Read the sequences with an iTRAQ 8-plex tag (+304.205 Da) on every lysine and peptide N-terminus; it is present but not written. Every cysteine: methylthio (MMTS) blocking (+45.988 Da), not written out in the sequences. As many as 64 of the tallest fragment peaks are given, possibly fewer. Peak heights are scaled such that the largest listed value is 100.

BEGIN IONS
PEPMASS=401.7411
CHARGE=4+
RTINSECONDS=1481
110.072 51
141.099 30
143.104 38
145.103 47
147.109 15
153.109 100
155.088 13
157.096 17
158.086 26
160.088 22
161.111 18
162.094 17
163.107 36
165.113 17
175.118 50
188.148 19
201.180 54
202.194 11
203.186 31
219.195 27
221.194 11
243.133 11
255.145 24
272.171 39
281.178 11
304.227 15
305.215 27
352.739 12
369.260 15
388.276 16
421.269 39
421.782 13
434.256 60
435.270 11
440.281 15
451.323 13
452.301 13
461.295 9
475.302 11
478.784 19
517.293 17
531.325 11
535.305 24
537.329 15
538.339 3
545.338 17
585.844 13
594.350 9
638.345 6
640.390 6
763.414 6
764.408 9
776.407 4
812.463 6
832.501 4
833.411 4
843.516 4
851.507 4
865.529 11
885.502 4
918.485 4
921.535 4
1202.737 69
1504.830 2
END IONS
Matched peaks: [(175.118, "y1 +R"), (272.171, "y2 +P"), (352.739, "y3++ +K"), (421.269, "y4++ +H"), (281.178, "y4+++"), (478.784, "y5++ +D"), (585.844, "y7++ +TL"), (434.256, "b1 +E"), (535.305, "b2 +T"), (763.414, "b4 +LD"), (255.145, "y2-NH3"), (517.293, "b2-H2O"), (110.072, "Imm-H"), (305.215, "tag ion")]
ID: ETLDHKPR
Chance of being right: 0.99
Modifications: only the fixed ones; Calculated monoisotopic mass: 1602.9303 Da; Mass error: +3.1 ppm; Matched intensity: 31%; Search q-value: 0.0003; Protein match: Dolichyl-diphosphooligosaccharide--protein glycosyltransferase subunit STT3B (STT3B, Q8TCJ2); Residues: 779-786; Organism: Homo sapiens

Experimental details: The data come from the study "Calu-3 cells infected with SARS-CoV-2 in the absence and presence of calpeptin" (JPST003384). The sample originates from Homo sapiens. The proteins had been digested by trypsin. What were the spectra measured on? TripleTOF 5600.